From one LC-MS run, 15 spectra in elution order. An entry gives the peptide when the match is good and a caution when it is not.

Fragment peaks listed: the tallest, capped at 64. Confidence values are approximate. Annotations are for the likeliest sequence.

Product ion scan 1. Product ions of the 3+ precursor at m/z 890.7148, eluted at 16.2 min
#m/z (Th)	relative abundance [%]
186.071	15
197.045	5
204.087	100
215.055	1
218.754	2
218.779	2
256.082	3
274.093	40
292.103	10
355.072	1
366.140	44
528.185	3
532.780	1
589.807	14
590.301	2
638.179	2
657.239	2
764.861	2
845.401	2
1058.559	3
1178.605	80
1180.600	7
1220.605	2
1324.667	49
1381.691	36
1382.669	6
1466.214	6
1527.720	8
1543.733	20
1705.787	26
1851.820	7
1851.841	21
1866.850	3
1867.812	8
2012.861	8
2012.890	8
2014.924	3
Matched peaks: none made
Plausible peptides: no peptide assigned

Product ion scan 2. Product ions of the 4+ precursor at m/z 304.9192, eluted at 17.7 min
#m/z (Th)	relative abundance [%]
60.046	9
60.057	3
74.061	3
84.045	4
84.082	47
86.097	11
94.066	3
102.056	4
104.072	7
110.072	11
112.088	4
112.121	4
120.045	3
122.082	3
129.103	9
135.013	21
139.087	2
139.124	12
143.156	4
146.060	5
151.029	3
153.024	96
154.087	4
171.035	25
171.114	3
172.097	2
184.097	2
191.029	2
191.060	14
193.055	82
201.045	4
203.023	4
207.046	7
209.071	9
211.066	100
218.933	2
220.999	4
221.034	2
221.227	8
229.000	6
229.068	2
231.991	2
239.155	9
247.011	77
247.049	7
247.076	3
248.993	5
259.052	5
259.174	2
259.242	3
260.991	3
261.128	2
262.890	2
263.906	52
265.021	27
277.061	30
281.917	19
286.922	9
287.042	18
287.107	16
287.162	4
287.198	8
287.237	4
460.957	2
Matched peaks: none made
Plausible peptides: no peptide assigned

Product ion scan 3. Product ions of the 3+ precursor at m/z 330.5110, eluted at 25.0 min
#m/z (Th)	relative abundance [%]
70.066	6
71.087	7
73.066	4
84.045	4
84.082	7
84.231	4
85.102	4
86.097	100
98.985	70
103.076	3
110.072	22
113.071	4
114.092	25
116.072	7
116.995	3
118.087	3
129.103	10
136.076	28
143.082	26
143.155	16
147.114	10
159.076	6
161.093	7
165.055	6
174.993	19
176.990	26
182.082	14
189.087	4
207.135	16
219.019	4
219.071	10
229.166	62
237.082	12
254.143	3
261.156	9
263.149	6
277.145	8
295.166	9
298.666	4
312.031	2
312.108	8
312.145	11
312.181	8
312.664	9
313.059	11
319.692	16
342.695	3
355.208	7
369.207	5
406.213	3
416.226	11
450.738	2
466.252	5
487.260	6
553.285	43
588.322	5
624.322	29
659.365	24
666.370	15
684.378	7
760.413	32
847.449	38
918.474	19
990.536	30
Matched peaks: 86.097 immonium L/I, 110.072 immonium H, 136.076 immonium Y, 143.082 b2, 182.082 y1, 254.143 y6(3+), 295.166 y2, 416.226 int STAR, 450.738 y8-H2O(2+), 466.252 int TARH, 588.322 y4, 659.365 y5, 760.413 y6, 847.449 y7, 918.474 y8
Plausible peptides:
1. AASTARHLY 99%
Formula: C43H68N14O13
Precursor mass error: +2.2 ppm
Backbone bonds with an ion: 7 of 8
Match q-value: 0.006
Order not shown by the fragments: R6-H7

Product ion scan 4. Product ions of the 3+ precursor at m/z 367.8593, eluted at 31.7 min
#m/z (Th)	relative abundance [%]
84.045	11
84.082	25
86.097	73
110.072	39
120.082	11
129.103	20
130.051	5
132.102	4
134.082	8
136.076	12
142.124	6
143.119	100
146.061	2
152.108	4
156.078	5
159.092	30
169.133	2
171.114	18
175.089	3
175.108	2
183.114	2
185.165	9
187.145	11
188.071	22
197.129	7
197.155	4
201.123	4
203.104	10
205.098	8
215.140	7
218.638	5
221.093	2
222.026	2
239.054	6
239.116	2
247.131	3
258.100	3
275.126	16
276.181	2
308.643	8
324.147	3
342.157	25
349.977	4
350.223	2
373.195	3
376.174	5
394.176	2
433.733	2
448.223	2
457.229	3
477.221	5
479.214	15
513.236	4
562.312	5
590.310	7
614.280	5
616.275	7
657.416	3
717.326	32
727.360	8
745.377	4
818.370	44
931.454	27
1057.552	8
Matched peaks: 86.097 immonium L/I, 110.072 immonium H, 143.119 a2, 159.092 immonium W, 171.114 b2, 175.108 int TT-CO, 187.145 int LT-CO, 197.129 int LT-H2O, 203.104 int TT, 205.098 y1, 215.140 int LT, 239.116 int TH, 247.131 int HH-CO, 275.126 int HH, 308.643 y4(2+), 324.147 y2-H2O, 342.157 y2, 376.174 int THH, 457.229 y7-H2O(2+), 477.221 int TTHH, 479.214 y3, 513.236 int THHH, 616.275 y4, 717.326 y5, 818.370 y6, 931.454 y7
Plausible peptides:
1. AVLTTHHHW 99%
Formula: C51H72N16O12
Precursor mass error: +4.1 ppm
Backbone bonds with an ion: 7 of 8
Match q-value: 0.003
Order not shown by the fragments: A1-V2

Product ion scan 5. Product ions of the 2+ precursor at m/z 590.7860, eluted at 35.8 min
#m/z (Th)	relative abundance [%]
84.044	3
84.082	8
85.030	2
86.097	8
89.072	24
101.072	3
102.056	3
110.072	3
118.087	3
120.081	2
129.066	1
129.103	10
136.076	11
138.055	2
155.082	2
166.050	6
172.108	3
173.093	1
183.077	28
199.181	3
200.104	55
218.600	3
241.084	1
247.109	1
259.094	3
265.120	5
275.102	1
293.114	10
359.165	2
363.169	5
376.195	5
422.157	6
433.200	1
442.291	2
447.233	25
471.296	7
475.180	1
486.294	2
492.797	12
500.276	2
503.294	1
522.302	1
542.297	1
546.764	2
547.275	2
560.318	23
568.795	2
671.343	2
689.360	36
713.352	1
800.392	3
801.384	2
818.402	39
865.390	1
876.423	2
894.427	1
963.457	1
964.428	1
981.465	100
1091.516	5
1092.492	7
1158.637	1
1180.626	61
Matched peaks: 84.044 immonium E-H2O, 86.097 immonium L/I, 101.072 immonium Q, 102.056 immonium E, 136.076 immonium Y, 172.108 a2, 183.077 b2-NH3, 200.104 b2, 241.084 int EE-H2O, 259.094 int EE, 265.120 int YE-CO, 275.102 int YE-H2O, 293.114 int YE, 359.165 y3-NH3, 363.169 b3, 376.195 y3, 422.157 int YEE, 447.233 y4, 475.180 b4-NH3, 560.318 y5, 671.343 y6-H2O, 689.360 y6, 800.392 y7-H2O, 801.384 y7-NH3, 818.402 y7, 963.457 y8-H2O, 981.465 y8, 1091.516 y9-H2O, 1092.492 y9-NH3
Plausible peptides:
1. AQYEEIANRS 98%
Formula: C49H77N15O19
Precursor mass error: +4.6 ppm
Backbone bonds with an ion: 6 of 9
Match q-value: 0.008
Order not shown by the fragments: A1-Q2, N8-S10

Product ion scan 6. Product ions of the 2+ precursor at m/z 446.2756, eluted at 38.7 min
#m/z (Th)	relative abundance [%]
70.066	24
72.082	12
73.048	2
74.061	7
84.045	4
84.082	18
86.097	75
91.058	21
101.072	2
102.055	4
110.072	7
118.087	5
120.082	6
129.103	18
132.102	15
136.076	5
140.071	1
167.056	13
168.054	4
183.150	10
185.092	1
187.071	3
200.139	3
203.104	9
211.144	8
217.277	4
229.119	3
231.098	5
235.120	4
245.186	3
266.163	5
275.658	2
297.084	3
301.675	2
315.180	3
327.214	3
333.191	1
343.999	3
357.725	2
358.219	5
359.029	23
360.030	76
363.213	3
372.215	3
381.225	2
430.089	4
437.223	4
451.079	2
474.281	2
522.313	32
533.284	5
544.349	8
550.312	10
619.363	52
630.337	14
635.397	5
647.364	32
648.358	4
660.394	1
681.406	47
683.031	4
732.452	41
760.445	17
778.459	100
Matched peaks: 70.066 immonium P, 84.082 immonium K-NH3, 86.097 immonium L/I, 110.072 immonium H, 132.102 y1, 183.150 a2, 211.144 b2, 235.120 int PH, 245.186 y2, 266.163 int HK, 315.180 b6-H2O(2+), 363.213 int PHK, 372.215 b7-NH3(2+), 437.223 int HKGN, 544.349 y5, 630.337 b6-NH3, 647.364 b6, 681.406 y6, 732.452 a7, 760.445 b7, 778.459 y7
Plausible peptides:
1. LPHKGNIL 85%
Formula: C41H70N12O10
Precursor mass error: +3.2 ppm
Backbone bonds with an ion: 5 of 7
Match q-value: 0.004
Order not shown by the fragments: K4-N6

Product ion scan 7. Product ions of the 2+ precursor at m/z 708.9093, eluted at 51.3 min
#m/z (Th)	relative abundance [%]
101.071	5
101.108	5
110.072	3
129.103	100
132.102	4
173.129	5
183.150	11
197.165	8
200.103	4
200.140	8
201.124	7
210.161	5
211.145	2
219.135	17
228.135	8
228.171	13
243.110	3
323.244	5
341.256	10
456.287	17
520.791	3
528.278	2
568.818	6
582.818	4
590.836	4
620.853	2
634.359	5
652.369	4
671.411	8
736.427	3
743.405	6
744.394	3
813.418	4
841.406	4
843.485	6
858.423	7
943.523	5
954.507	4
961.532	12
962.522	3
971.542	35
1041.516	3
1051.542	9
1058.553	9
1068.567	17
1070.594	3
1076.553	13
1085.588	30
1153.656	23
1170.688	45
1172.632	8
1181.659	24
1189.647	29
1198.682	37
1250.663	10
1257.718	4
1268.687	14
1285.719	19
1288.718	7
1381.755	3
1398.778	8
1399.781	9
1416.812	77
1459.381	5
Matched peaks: 101.071 immonium Q, 101.108 a1, 132.102 y1, 200.103 int AQ, 200.140 int NL-CO, 201.124 y2-H2O, 210.161 b2-H2O, 211.145 b2-NH3, 219.135 y2, 228.135 int NL, 228.171 b2, 243.110 int QN, 323.244 b3-H2O, 341.256 b3, 456.287 b4, 590.836 b11-H2O(2+), 634.359 b12-H2O(2+), 671.411 b6, 843.485 b8, 943.523 y9-H2O, 961.532 y9, 971.542 b9, 1058.553 y10-H2O, 1068.567 b10-NH3, 1076.553 y10, 1085.588 b10, 1170.688 a11, 1172.632 y11-NH3, 1181.659 b11-NH3, 1189.647 y11, 1198.682 b11, 1257.718 a12, 1268.687 b12-NH3, 1285.719 b12, 1288.718 y12, 1416.812 parent
Plausible peptides:
1. KVLDSKTAQNLSI 99%
Formula: C61H109N17O21
Precursor mass error: +4.0 ppm
Backbone bonds with an ion: 10 of 12
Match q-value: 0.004
Order not shown by the fragments: S5-K6, T7-A8

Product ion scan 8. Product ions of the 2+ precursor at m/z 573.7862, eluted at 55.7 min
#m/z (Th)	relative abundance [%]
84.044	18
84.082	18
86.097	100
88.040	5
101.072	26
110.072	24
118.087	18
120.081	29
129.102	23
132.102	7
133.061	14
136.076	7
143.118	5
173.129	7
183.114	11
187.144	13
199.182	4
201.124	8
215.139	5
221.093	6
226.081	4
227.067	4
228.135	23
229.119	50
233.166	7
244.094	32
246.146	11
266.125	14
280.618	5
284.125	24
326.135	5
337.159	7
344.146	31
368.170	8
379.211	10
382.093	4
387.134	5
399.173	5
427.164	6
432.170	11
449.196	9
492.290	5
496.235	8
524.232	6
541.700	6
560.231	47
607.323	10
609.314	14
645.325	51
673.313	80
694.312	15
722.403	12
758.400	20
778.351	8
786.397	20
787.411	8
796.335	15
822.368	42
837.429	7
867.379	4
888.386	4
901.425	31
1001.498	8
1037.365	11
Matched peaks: 84.044 immonium Q-NH3, 86.097 immonium L/I, 88.040 immonium D, 101.072 immonium Q, 110.072 immonium H, 118.087 y1, 120.081 immonium F, 228.135 y2-H2O, 229.119 y2-NH3, 244.094 int DQ, 246.146 y2, 266.125 int HQ, 280.618 b4(2+), 337.159 b5(2+), 344.146 y3-NH3, 368.170 b3-CH4SO, 379.211 int HQI, 432.170 b3, 492.290 int HQII, 560.231 b4, 609.314 b5-CH4SO, 673.313 b5, 722.403 b6-CH4SO, 758.400 a6, 786.397 b6, 837.429 b7-CH4SO, 901.425 b7
Plausible peptides:
1. FM[Oxidation]HQIIDQV 95%
Formula: C51H79N13O15S
Precursor mass error: +3.4 ppm
Backbone bonds with an ion: 6 of 8
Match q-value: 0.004
Order not shown by the fragments: F1-H3

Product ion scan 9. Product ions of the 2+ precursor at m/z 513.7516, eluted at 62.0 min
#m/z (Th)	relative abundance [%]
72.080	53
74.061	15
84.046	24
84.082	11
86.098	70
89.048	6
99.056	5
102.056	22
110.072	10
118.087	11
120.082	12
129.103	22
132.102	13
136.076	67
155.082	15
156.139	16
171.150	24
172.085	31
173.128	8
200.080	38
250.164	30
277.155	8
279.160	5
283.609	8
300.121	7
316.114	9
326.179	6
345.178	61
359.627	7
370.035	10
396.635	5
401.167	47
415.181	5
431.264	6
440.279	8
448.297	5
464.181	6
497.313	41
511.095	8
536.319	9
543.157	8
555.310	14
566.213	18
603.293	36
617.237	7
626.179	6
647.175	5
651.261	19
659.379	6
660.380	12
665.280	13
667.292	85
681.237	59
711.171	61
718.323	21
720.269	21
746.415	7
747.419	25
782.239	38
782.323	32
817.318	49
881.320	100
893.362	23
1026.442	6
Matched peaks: none made
Plausible peptides: unassigned

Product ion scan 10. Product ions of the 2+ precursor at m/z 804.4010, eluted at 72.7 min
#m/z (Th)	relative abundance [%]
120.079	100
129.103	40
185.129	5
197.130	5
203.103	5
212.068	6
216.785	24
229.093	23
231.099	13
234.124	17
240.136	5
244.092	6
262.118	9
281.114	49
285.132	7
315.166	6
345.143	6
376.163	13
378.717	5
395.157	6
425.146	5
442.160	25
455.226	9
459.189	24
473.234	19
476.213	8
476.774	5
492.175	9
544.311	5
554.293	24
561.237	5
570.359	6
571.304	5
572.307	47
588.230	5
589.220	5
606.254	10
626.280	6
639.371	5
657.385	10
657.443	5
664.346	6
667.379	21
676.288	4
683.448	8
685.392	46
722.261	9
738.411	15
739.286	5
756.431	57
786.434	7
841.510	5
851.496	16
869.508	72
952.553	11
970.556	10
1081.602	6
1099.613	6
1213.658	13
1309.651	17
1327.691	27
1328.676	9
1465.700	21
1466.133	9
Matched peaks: 120.079 immonium F, 185.129 int LA, 203.103 int TE-CO, 229.093 int NN, 231.099 int TE, 234.124 int NF-CO, 244.092 int EN, 262.118 int NF, 281.114 y2, 315.166 b3, 345.143 int TEN, 376.163 int NNF, 378.717 b8(2+), 395.157 y3, 455.226 b5-H2O, 473.234 b5, 476.774 b10-H2O(2+), 492.175 y4-NH3, 544.311 a6, 554.293 b6-H2O, 572.307 b6, 664.346 b13(2+), 667.379 b7-H2O, 685.392 b7, 722.261 y6-NH3, 738.411 b8-H2O, 739.286 y6, 756.431 b8, 841.510 a9, 851.496 b9-H2O, 869.508 b9, 952.553 b10-H2O, 970.556 b10, 1081.602 b11-H2O, 1099.613 b11, 1213.658 b12, 1309.651 b13-H2O, 1327.691 b13
Plausible peptides:
1. ADKGTVLALTENNFD 99%
Formula: C69H110N18O26
Precursor mass error: +2.2 ppm
Backbone bonds with an ion: 10 of 14
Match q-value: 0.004
Order not shown by the fragments: A1-K3, G4-T5, F14-D15

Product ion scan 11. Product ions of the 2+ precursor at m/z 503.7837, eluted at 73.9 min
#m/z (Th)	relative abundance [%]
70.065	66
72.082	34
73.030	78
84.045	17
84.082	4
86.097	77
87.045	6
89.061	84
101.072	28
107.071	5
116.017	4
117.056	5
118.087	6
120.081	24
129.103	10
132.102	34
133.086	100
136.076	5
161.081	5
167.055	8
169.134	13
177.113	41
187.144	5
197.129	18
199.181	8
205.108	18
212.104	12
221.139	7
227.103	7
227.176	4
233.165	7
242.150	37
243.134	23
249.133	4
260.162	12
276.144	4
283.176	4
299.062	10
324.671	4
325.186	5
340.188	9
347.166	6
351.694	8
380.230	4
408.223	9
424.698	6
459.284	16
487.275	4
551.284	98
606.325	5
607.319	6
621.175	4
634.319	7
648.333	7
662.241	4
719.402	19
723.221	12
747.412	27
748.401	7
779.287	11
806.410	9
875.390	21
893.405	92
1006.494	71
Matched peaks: 70.065 immonium P, 72.082 immonium V, 84.045 immonium E-H2O, 86.097 immonium L/I, 101.072 immonium Q, 132.102 y1, 242.150 y2-H2O, 243.134 y2-NH3, 260.162 y2, 325.186 int PVQ, 340.188 b3, 408.223 int PNPV, 551.284 b5, 634.319 int PEPNPV, 648.333 b6, 747.412 b7
Plausible peptides:
1. LPEPNPVQI 90%
Formula: C46H75N11O14
Precursor mass error: +3.3 ppm
Backbone bonds with an ion: 5 of 8
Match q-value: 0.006
Order not shown by the fragments: L1-E3, P4-N5

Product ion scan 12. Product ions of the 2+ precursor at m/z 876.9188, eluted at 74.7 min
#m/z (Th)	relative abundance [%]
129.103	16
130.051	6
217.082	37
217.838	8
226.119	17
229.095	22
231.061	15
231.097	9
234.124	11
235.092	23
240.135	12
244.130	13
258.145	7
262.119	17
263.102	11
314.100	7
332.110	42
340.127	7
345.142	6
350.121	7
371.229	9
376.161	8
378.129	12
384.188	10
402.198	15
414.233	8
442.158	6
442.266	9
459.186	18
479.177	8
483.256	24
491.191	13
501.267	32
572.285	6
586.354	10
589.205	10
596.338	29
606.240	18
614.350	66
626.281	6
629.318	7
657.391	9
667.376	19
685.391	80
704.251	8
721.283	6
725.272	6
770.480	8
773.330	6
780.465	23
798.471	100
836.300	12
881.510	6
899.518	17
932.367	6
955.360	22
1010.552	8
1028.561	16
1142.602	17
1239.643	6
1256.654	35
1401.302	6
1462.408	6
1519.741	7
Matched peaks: 217.082 y2-H2O, 226.119 b2-H2O, 229.095 int NN, 231.061 int DD, 231.097 int TE, 234.124 int NF-CO, 235.092 y2, 240.135 int GTV-H2O, 244.130 b2, 258.145 int GTV, 262.119 int NF, 263.102 int FD, 332.110 y3-H2O, 345.142 int TEN, 350.121 y3, 371.229 int GTVL, 376.161 int NNF, 378.129 int FDD, 384.188 b4-H2O, 402.198 b4, 459.186 int TENN, 479.177 y4-H2O, 483.256 b5-H2O, 491.191 int NNFD, 501.267 b5, 586.354 a6, 596.338 b6-H2O, 614.350 b6, 657.391 a7, 667.376 b7-H2O, 685.391 b7, 725.272 y6, 770.480 a8, 780.465 b8-H2O, 798.471 b8, 836.300 y7-H2O, 881.510 b9-H2O, 899.518 b9, 955.360 y8, 1010.552 b10-H2O, 1028.561 b10, 1142.602 b11, 1256.654 b12
Plausible peptides:
1. DKGTVLALTENNFDDT 99%
Formula: C74H117N19O30
Precursor mass error: +1.0 ppm
Backbone bonds with an ion: 12 of 15
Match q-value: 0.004
Order not shown by the fragments: D1-K2, G3-T4, D15-T16

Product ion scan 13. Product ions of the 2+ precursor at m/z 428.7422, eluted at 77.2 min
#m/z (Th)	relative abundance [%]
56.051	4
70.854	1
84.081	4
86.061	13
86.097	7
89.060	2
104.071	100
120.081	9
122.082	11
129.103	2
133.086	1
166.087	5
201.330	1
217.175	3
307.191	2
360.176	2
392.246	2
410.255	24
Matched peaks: none made
Plausible peptides: none found

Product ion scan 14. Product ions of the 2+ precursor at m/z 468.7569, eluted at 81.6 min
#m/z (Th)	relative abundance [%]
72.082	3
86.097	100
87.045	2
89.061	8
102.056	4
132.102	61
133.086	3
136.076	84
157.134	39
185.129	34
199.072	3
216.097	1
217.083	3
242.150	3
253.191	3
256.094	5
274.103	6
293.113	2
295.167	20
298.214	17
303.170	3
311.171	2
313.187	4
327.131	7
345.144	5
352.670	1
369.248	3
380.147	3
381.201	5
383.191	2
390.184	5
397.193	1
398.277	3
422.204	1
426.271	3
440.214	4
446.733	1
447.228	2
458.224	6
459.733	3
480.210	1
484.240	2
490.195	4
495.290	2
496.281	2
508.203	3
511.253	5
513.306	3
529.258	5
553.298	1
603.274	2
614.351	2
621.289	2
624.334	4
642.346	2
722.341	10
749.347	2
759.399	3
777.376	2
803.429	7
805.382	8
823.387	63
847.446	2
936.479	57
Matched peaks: 86.097 immonium L/I, 102.056 immonium E, 132.102 y1, 136.076 immonium Y, 157.134 a2, 185.129 b2, 199.072 int SE-H2O, 216.097 int AGS, 217.083 int SE, 242.150 int LAG, 256.094 int GSE-H2O, 274.103 int GSE, 293.113 int EY, 295.167 y2, 298.214 b3, 345.144 int AGSE, 369.248 b4, 380.147 int SEY, 398.277 a5, 426.271 b5, 495.290 b6-H2O, 513.306 b6, 614.351 a7, 621.289 y6-H2O, 624.334 b7-H2O, 642.346 b7, 847.446 y8-H2O
Plausible peptides:
1. ALLAGSEYL 95%
Formula: C43H69N9O14
Precursor mass error: +3.0 ppm
Backbone bonds with an ion: 7 of 8
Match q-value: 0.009
Order not shown by the fragments: A1-L2

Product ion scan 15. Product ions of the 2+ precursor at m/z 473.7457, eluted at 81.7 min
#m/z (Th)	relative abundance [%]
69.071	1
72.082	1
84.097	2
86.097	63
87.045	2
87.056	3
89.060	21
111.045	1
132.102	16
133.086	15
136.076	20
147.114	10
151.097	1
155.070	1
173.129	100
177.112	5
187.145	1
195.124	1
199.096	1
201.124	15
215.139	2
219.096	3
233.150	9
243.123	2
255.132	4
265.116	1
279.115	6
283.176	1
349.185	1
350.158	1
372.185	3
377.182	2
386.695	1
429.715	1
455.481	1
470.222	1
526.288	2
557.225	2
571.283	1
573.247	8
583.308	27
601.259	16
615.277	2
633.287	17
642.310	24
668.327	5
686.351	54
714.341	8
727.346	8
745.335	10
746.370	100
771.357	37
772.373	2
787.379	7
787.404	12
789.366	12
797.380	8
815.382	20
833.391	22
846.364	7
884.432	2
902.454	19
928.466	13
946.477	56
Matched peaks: none made
Plausible peptides: no peptide assigned

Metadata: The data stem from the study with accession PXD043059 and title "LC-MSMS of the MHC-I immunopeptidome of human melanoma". The sample was prepared from Homo sapiens. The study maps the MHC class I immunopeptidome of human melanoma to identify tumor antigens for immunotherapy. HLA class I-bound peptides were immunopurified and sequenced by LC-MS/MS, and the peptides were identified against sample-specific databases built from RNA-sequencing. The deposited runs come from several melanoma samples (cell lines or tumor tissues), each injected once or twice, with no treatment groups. Experimental condition: extract: MHC class I immunoprecipitated peptides. The peptides under study were measured in the absence of a protease digestion step. The mass spectrometer was orbitrap.